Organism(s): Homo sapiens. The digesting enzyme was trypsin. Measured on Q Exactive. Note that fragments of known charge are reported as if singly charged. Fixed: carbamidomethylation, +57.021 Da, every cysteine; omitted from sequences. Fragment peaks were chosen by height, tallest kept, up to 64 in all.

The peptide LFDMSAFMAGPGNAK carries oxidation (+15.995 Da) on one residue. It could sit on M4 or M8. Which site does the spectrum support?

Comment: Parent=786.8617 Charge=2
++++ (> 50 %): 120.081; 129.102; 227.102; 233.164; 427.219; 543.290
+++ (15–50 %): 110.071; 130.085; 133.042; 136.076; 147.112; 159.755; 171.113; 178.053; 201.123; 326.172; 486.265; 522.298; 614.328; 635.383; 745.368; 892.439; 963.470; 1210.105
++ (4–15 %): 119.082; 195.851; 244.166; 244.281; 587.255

Supporting ion data: y8 at 745.368, y9 at 892.439 and y10 at 963.470. Fit: M4, not M8. The modification is located at M4, i.e. LFDM[Oxidation]SAFMAGPGNAK.

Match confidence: secure
Peak identities:
120.081	imm. F
543.290	y6
129.102	y1-H2O
233.164	a2
614.328	y7
745.368	y8
486.265	y5
963.470	y10
201.123	y2-NH3
892.439	y9
147.112	y1
130.085	y1-NH3